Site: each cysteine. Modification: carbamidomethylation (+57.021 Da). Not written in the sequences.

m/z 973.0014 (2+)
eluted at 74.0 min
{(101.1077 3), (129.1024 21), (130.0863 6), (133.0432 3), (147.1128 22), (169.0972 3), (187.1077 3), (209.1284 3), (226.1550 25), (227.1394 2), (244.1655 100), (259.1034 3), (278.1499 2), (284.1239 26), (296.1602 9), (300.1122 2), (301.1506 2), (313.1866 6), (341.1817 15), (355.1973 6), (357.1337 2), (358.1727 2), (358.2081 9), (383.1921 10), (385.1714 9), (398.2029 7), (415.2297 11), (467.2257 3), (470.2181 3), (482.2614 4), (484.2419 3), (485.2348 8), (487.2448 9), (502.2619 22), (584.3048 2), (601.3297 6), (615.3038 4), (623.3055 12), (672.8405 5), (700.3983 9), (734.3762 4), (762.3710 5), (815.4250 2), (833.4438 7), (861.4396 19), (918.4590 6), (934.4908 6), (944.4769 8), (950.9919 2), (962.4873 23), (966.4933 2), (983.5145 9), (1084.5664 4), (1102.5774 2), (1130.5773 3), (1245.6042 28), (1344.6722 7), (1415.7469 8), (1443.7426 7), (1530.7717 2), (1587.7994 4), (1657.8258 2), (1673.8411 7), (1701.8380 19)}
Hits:
1. LGCRQFVTPADVVSGNPK | 99%
Modified residues: only the fixed ones; Theoretical neutral mass: 1943.9887 Da; Share of listed intensity explained: 92%; Cleavages seen: 13 of 17; Observed mass: 1943.988 Da
Assignments: Imm-K = 101.1077; y1-H2O = 129.1024; y1-NH3 = 130.0863; Imm-C(cam) = 133.0432; y1 = 147.1128; int PA = 169.0972; int VS = 187.1077; y2-H2O = 226.1550; y2-NH3 = 227.1394; y2 = 244.1655; int SGN = 259.1034; int PAD = 284.1239; y3-NH3 = 341.1817; int VSGN = 358.1727; y3 = 358.2081; int PADV = 383.1921; int TPAD = 385.1714; y4-NH3 = 398.2029; y4 = 415.2297; b4-NH3 = 470.2181; int PADVV = 482.2614; y5-NH3 = 485.2348; b4 = 487.2448; y5 = 502.2619; y6-NH3 = 584.3048; y6 = 601.3297; b5 = 615.3038; b11++ = 623.3055; b12++ = 672.8405; y7 = 700.3983; a6 = 734.3762; b6 = 762.3710; y8 = 815.4250; a7 = 833.4438; b7 = 861.4396; a8 = 934.4908; b8-H2O = 944.4769; b8 = 962.4873; y10-NH3 = 966.4933; y10 = 983.5145; y11 = 1084.5664; a10 = 1102.5774; b10 = 1130.5773; b11 = 1245.6042; b12 = 1344.6722; a13 = 1415.7469; b13 = 1443.7426; b14 = 1530.7717; b15 = 1587.7994; a16 = 1673.8411; b16 = 1701.8380

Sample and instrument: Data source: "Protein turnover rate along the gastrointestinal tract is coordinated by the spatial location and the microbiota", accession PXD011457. The origin of the sample is Mus musculus. The sample: fraction: SAX fraction pH 11. Peptides were produced with trypsin as the protease. Peptides were fragmented with HCD.